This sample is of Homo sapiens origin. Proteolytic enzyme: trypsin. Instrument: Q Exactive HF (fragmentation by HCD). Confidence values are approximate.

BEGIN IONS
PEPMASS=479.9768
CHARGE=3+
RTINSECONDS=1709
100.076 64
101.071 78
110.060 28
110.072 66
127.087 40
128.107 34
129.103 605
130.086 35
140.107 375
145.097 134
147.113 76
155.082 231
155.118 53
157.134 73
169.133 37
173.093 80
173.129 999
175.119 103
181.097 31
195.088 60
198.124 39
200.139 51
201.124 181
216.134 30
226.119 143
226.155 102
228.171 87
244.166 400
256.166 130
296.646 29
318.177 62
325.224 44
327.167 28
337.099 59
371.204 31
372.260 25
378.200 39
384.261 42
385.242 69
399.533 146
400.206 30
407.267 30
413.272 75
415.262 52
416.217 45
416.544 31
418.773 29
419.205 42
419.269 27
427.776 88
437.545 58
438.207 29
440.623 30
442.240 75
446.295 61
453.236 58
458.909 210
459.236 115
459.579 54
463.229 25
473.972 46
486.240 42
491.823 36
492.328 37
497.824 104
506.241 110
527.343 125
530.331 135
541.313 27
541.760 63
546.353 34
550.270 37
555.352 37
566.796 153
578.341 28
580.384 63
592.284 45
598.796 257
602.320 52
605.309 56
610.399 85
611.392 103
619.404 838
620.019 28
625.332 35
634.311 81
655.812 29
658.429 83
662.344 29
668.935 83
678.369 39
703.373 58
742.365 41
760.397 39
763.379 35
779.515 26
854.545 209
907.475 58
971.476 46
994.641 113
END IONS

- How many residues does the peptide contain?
  A total of 13 residues.

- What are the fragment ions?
  147.113 = y1 +K; 244.166 = y2 +P; 372.260 = y3 +K; 530.331 = y5 +AS; 658.429 = y6 +K; 854.545 = y8 +PV; 427.776 = y8(2+); 491.823 = y9(2+) +K; 527.343 = y10(2+) +A; 619.404 = y11(2+) +K(prop); 413.272 = y11(3+); 668.935 = y12(2+) +V; 446.295 = y12(3+); 201.124 = b2 +TV; 385.242 = b3 +K(prop); 129.103 = y1-H2O; 130.086 = y1-NH3; 226.155 = y2-H2O; 418.773 = y8-H2O(2+); 610.399 = y11-H2O(2+); 173.129 = a2; 473.972 = p-H2O(3+); 325.224 = internal KPV; 384.261 = internal K(prop)AK; 611.392 = internal PVKASK; 492.328 = y9(2+) isotope

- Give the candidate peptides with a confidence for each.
  #1 TVK(prop)AKPVKASKPK (90%)